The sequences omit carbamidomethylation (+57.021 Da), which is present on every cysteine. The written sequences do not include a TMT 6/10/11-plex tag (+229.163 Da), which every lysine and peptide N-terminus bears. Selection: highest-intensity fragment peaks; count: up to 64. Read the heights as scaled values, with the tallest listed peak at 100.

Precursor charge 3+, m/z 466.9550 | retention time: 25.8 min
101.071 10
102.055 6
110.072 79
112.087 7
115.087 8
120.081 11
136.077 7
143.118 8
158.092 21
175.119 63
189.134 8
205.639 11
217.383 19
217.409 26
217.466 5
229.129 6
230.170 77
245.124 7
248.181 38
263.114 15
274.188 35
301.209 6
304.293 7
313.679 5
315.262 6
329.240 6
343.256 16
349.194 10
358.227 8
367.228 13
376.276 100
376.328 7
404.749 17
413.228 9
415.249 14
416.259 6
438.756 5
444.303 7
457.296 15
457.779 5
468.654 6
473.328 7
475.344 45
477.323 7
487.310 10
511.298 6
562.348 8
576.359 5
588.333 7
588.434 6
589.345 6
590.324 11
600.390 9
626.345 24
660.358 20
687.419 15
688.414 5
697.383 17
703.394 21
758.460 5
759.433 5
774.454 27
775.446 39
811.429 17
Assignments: [(376.276, "y1"), (475.344, "y2"), (588.434, "y3"), (358.227, "b1"), (415.249, "b2"), (626.345, "b4"), (697.383, "b5"), (811.429, "b6"), (101.071, "immonium Q"), (230.170, "cleaved tag")]
Proposed sequence: QGPNANLVK
Match probability: 99%
Alternatives: n/a
PTMs: only the fixed ones
Matched intensity: 30%
Precursor neutral mass: 1397.843 Da
Residues the ladder does not order: P3-N4

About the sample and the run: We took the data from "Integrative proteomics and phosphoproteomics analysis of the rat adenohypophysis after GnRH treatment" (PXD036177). Derived from Rattus norvegicus. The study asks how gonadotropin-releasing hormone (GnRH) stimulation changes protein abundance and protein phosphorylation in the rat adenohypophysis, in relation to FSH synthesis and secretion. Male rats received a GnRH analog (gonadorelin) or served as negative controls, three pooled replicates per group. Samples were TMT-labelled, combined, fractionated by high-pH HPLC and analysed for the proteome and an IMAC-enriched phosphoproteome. Sample conditions: material: adenohypophysis; multiplexed conditions: negative control and GnRH (gonadorelin) treated. The enzyme used for digestion was trypsin. Fragmentation: HCD; instrument: Q Exactive HF.